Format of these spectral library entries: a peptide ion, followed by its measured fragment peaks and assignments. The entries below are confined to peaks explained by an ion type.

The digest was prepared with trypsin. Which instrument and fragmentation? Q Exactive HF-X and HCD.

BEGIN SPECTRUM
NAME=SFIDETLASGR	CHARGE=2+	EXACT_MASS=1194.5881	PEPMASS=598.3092
120.08,0.680 F immonium
207.12,1.000 a2
235.11,0.649 b2
390.21,0.275 y4
503.30,0.167 y5
604.35,0.293 y6
733.39,0.308 y7
848.42,0.926 y8
961.51,0.478 y9
END SPECTRUM
Certainty: high

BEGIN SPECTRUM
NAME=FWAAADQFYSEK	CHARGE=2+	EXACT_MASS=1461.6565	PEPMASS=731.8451
120.08,0.667 F immonium
129.10,0.181 y1-H2O
130.09,0.060 y1-NH3
136.08,0.099 Y immonium
147.11,0.134 y1
159.09,0.217 W immonium
258.12,0.060 int. WA
306.16,0.837 a2
329.16,0.071 int. WAA
334.16,0.807 b2
363.19,0.184 y3
405.20,0.300 b3
476.23,0.058 b4
526.26,0.236 y4
673.32,0.153 y5
784.35,0.057 y6-NH3
801.38,0.133 y6
916.42,0.205 y7
987.45,0.327 y8
1058.49,0.457 y9
1129.53,1.000 y10
END SPECTRUM
Certainty: high